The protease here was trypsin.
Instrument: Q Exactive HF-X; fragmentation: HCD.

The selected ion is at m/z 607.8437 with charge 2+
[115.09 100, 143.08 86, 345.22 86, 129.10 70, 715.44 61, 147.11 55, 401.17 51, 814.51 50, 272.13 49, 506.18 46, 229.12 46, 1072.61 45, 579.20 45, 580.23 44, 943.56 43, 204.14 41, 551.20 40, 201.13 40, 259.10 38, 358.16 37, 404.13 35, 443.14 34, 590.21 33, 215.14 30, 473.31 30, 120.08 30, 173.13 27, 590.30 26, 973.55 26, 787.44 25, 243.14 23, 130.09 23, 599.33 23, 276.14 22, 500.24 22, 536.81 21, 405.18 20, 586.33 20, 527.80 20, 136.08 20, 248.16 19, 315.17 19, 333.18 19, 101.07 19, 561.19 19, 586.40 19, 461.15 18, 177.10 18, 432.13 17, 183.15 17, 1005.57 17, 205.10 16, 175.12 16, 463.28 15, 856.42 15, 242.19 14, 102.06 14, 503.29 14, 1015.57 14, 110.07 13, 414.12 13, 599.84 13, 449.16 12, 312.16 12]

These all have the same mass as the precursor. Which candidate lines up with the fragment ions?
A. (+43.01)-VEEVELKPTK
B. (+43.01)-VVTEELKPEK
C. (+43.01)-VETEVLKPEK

The answer is A. Matches (b and y ions) = 13 for A, 4 for B and 6 for C.

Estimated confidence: 0.90
Annotated peaks: Imm-E (102.06); a1 (115.09); y1-H2O (129.10); y1-NH3 (130.09); b1 (143.08); y1 (147.11); internal-EV-CO (201.13); internal-EL-CO (215.14); internal-EV (229.12); internal-LK (242.19); internal-EL (243.14); y2 (248.16); internal-EE (259.10); b2 (272.13); y3 (345.22); internal-EEV (358.16); b3 (401.17); y8-H2O²⁺ (463.28); y4 (473.31); b4 (500.24); y9-H2O²⁺ (527.80); y9²⁺ (536.81); y5 (586.40); prec-NH3²⁺ (599.33); y6 (715.44); y7 (814.51); y8 (943.56); y9 (1072.61)